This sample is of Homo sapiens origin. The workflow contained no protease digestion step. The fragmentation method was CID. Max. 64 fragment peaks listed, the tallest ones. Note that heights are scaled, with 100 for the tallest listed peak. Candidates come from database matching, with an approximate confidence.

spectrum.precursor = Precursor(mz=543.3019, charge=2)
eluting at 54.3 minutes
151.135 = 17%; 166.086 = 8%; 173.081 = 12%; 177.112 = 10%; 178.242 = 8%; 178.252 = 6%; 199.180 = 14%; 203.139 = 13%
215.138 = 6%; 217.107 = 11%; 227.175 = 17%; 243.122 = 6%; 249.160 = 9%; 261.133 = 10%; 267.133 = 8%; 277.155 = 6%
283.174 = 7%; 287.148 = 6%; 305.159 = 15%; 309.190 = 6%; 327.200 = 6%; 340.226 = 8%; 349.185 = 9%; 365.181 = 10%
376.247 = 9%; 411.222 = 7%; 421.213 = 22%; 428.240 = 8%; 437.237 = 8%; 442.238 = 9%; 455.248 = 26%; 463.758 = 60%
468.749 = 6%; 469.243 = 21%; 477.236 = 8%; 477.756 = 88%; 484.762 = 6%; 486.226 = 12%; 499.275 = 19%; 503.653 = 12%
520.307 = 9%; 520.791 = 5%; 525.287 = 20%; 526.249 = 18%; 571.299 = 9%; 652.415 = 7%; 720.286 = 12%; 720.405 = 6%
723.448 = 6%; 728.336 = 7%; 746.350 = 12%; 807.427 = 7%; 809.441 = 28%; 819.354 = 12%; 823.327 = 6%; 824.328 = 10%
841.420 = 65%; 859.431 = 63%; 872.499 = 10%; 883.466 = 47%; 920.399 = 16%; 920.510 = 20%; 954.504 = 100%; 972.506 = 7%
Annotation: 199.18 is a2; 203.14 is y2; 227.18 is b2; 421.21 is y7-H2O^2+; 442.24 is b7^2+; 468.75 is b8-H2O^2+; 469.24 is b8-NH3^2+; 477.76 is b8^2+; 720.41 is b6; 728.34 is y6-H2O; 746.35 is y6; 841.42 is y7-H2O; 859.43 is y7; 883.47 is b7; 954.50 is b8; 972.51 is y8
Proposed sequence: ILLEHNYAL (firm)
Mods: none | Monoisotopic mass: 1084.5917 Da | Precursor mass error: -2.3 ppm | Protein: Histone-lysine N-methyltransferase SETD1A (SETD1A, O15047) | Location: 1296-1304 | Neutral mass: 1084.589 Da | Stretches of unproven order: E4-N6